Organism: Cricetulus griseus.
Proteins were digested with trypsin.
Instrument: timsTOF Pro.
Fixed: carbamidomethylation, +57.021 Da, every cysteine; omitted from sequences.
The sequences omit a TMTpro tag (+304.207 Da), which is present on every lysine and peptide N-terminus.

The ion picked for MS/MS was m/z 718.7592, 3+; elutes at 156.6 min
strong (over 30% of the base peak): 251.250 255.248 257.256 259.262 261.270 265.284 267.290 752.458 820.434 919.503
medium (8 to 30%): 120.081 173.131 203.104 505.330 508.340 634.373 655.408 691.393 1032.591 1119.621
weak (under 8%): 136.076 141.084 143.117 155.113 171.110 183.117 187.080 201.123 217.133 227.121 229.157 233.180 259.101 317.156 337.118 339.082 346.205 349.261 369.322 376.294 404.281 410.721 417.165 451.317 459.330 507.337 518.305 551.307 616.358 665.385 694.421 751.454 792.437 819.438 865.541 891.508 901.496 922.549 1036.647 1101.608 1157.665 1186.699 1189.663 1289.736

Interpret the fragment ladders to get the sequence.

The neutral mass is 2153.256 Da for the 3+ precursor at m/z 718.7592.

Starting from water plus a proton (19.018), the y series reads from the C-terminus:
y1 451.317: +432.299 = K(+304.21)
y2 508.340: +57.023 = G
y3 655.408: +147.068 = F
y4 752.458: +97.050 = P
y5 865.541: +113.083 = L/I
Delta (MH+ - last y): 1288.72 = a gap of unknown composition

With a proton (1.007) as the starting point, the b ladder from the N-terminus reads:
b1 404.281: +403.274 = V with the terminal +304.21
b2 505.330: +101.049 = T
b3 634.373: +129.043 = E
b4 691.393: +57.020 = G
b5 820.434: +129.041 = E
b6 919.503: +99.069 = V
b7 1032.591: +113.088 = L/I
b8 1119.621: +87.030 = S
b10 1289.736: +170.115 = maybe A + V, or G + L/I; order not shown

Putting the steps together: VTEGEVLS[gap 170.115]LPFGK. This is not a full sequence. L = Leu or Ile.

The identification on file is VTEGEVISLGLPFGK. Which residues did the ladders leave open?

LG accounts for the 170.115 gap (calc. 170.106).
The peptide's calculated mass is 2153.259 Da.

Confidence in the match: 99%
Assigned peaks:
451.317 y1
508.340 y2
655.408 y3
752.458 y4
865.541 y5
404.281 b1
505.330 b2
634.373 b3
691.393 b4
820.434 b5
919.503 b6
1032.591 b7
1119.621 b8
1289.736 b10
616.358 b3-H2O
901.496 b6-H2O
1101.608 b8-H2O
792.437 a5
891.508 a6
120.081 immonium F